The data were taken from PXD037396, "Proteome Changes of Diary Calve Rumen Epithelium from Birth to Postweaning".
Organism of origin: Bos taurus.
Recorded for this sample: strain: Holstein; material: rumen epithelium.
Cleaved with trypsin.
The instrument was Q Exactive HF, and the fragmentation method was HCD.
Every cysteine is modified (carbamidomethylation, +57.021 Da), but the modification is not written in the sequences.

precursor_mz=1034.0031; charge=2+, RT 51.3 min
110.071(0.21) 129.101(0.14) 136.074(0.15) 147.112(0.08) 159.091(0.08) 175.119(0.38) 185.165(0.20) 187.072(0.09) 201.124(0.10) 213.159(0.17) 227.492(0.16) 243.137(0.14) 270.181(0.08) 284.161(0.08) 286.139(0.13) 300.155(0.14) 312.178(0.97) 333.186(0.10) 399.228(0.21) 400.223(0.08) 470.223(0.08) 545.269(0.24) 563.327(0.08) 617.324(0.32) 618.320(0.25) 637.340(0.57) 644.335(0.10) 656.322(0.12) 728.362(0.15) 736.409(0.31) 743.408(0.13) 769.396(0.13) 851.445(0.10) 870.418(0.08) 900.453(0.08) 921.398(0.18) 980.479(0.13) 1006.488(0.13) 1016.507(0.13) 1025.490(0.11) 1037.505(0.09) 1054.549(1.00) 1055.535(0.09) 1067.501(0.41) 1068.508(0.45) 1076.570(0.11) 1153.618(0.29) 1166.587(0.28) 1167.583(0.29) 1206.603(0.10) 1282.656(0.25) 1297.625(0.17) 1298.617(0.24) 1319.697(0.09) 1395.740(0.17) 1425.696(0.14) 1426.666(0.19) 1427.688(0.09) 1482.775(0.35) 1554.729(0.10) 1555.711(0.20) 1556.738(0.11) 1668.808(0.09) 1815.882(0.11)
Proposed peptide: IVGELEQ[+0.9840]MVSEDVPLDHR
Estimated confidence: 85%
Runners-up: IVGELEQMVSEDVPLDHR with an M+1 precursor [5%]
A deamidated peptide is hard to tell from a heavier isotope of the unmodified one.
Modified residues: deamidation on Q7
Chemical formula: C88H143N23O32S
Theoretical neutral mass: 2065.9990 Da
Precursor error: -3.6 ppm
Protein: Vigilin (HDLBP, A0A3Q1NND0)
Fragment assignments for the leading candidate: 110.071 = immonium H, 175.119 = y1, 185.165 = a2, 213.159 = b2, 270.181 = b3, 286.139 = internal VGE, 300.155 = internal GEL, 312.178 = y2, 399.228 = b4, 637.340 = y5, 736.409 = y6, 851.445 = y7, 980.479 = y8, 1025.490 = p-NH3(2+), 1067.501 = y9, 1068.508 = y9+i, 1166.587 = y10, 1167.583 = y10+i, 1297.625 = y11, 1298.617 = y11+i, 1426.666 = y12, 1555.711 = y13, 1668.808 = y14